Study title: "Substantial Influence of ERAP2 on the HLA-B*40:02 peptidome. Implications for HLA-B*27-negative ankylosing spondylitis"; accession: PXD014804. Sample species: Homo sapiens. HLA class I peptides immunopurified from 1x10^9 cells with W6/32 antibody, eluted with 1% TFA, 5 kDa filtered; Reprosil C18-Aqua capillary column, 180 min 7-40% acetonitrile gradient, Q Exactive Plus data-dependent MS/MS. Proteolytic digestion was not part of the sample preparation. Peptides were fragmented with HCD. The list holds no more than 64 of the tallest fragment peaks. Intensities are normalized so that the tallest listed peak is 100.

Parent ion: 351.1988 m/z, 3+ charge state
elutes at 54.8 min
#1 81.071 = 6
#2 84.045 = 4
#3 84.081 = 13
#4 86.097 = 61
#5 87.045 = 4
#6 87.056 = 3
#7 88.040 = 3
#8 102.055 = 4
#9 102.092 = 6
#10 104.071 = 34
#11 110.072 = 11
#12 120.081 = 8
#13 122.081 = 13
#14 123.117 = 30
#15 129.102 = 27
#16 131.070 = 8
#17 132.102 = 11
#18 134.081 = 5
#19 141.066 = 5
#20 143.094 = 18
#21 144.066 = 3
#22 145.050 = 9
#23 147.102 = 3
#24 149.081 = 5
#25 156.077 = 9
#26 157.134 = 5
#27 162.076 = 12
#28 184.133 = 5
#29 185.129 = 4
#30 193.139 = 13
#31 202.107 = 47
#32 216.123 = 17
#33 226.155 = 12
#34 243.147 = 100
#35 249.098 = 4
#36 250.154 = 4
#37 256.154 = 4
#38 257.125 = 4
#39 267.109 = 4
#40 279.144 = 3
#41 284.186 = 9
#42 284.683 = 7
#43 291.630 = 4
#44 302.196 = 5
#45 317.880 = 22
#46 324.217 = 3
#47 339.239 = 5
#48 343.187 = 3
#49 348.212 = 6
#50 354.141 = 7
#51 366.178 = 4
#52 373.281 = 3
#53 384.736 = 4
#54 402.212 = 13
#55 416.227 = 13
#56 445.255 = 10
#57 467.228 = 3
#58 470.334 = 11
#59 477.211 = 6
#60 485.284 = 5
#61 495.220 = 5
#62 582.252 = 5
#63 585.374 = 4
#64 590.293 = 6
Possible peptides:
1. SEHLDPKLL (99%)
Mods: none; Elemental formula: C47H78N12O15; Mass error: +3.4 ppm; Share of listed intensity explained: 20%; Bond coverage: 5 of 8; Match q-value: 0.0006; Protein match: Leucine-rich repeat and WD repeat-containing protein 1 (LRWD1, Q9UFC0); Taxon: Homo sapiens
Peaks accounted for:
#1 81.071 = 6 = ?
#2 84.045 = 4 = imm E-H2O
#3 84.081 = 13 = imm K-NH3
#4 86.097 = 61 = imm L/I
#5 87.045 = 4 = ?
#6 87.056 = 3 = ?
#7 88.040 = 3 = imm D
#8 102.055 = 4 = imm E
#9 102.092 = 6 = ?
#10 104.071 = 34 = ?
#11 110.072 = 11 = imm H
#12 120.081 = 8 = ?
#13 122.081 = 13 = ?
#14 123.117 = 30 = ?
#15 129.102 = 27 = ?
#16 131.070 = 8 = ?
#17 132.102 = 11 = y1+
#18 134.081 = 5 = ?
#19 141.066 = 5 = ?
#20 143.094 = 18 = ?
#21 144.066 = 3 = ?
#22 145.050 = 9 = ?
#23 147.102 = 3 = ?
#24 149.081 = 5 = ?
#25 156.077 = 9 = ?
#26 157.134 = 5 = ?
#27 162.076 = 12 = ?
#28 184.133 = 5 = ?
#29 185.129 = 4 = ?
#30 193.139 = 13 = ?
#31 202.107 = 47 = ?
#32 216.123 = 17 = ?
#33 226.155 = 12 = ?
#34 243.147 = 100 = ?
#35 249.098 = 4 = ?
#36 250.154 = 4 = ?
#37 256.154 = 4 = ?
#38 257.125 = 4 = ?
#39 267.109 = 4 = ?
#40 279.144 = 3 = ?
#41 284.186 = 9 = ?
#42 284.683 = 7 = ?
#43 291.630 = 4 = b5++
#44 302.196 = 5 = ?
#45 317.880 = 22 = ?
#46 324.217 = 3 = ?
#47 339.239 = 5 = ?
#48 343.187 = 3 = ?
#49 348.212 = 6 = ?
#50 354.141 = 7 = b3+
#51 366.178 = 4 = ?
#52 373.281 = 3 = y3+
#53 384.736 = 4 = ?
#54 402.212 = 13 = ?
#55 416.227 = 13 = ?
#56 445.255 = 10 = ?
#57 467.228 = 3 = b4+
#58 470.334 = 11 = y4+
#59 477.211 = 6 = ?
#60 485.284 = 5 = ?
#61 495.220 = 5 = ?
#62 582.252 = 5 = b5+
#63 585.374 = 4 = ?
#64 590.293 = 6 = ?